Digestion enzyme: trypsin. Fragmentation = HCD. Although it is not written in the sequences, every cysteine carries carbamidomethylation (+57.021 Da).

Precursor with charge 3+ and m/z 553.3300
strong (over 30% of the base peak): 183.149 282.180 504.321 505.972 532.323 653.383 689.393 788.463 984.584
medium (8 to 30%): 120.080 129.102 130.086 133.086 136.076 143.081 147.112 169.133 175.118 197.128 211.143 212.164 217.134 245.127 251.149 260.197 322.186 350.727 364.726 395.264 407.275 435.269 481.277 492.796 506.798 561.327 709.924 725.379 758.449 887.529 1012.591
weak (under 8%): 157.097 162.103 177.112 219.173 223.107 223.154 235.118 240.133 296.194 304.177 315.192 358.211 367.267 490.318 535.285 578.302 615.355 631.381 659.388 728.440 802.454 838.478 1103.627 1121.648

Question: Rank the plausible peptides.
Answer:
1) [+43.0058]-VPLALHPVVGQPFLK, probability 99%

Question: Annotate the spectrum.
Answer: y1 = 147.112, y2 = 260.197, y4 = 504.321, y6 = 689.393, y7 = 788.463, y8 = 887.529, y9 = 984.584, y9²⁺ = 492.796, y10 = 1121.648, y10²⁺ = 561.327, y12²⁺ = 653.383, y13²⁺ = 709.924, y14²⁺ = 758.449, y14³⁺ = 505.972, b1 = 143.081, b2 = 240.133, y1-H2O = 129.102, y1-NH3 = 130.086, y5-NH3 = 615.355, internal VG = 157.097, internal PV-CO = 169.133, internal PL-CO = 183.149, internal PV = 197.128, internal PL = 211.143, internal PF-CO = 217.134, internal LH-CO = 223.154, internal HP = 235.118, internal PF = 245.127, internal LH = 251.149, internal PLA = 282.180, internal PVV = 296.194, internal ALH = 322.186, internal PFL = 358.211, internal PLAL = 395.264, internal LALH = 435.269, internal PVVGQ = 481.277, internal PLALH = 532.323, immonium F = 120.080